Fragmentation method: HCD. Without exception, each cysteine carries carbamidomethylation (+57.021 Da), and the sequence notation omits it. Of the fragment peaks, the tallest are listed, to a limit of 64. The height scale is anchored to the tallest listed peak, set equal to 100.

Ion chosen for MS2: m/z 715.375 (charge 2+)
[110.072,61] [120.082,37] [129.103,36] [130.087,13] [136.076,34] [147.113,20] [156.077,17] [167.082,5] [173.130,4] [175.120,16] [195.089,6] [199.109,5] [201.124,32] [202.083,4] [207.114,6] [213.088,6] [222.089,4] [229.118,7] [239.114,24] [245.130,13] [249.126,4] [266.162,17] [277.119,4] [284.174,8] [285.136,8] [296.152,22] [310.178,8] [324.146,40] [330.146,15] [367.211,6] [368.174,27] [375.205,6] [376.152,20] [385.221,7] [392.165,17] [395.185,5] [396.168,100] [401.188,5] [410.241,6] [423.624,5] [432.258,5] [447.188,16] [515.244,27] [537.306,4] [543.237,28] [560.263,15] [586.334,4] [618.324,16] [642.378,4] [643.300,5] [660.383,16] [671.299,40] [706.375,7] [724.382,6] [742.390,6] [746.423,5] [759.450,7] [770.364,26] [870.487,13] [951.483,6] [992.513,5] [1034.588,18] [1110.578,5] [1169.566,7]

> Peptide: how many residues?
11 residues long.

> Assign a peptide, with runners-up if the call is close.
{"[-17.0265]-QFHFQVFKTHK": "99%"}

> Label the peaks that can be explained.
ion	m/z
y1	147.11
y2	284.17
y3	385.22
y5	660.38
y6	759.45
y8	1034.59
y9(2+)	586.33
b3	396.17
b4	543.24
b5	671.30
b6	770.36
y1-18	129.10
y1-17	130.09
y2-18	266.16
y3-18	367.21
y5-18	642.38
y7-17	870.49
a3	368.17
a4	515.24
a5	643.30
parent-18(2+)	706.38
int TH	239.11
int FH	285.14
int FQV	375.21
int FHFQ	560.26
immonium H	110.07
immonium F	120.08

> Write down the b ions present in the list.
b3, b4, b5 and b6.

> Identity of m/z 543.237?
What appears at m/z 543.237 is b4, namely the first 4 residues (QFHF), charge 1+.

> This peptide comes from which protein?
Histone-lysine N-methyltransferase SETMAR (SETMAR, Q53H47), residues 138 to 148.

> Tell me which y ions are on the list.
y1, y2, y3, y5, y6, y8 and y9.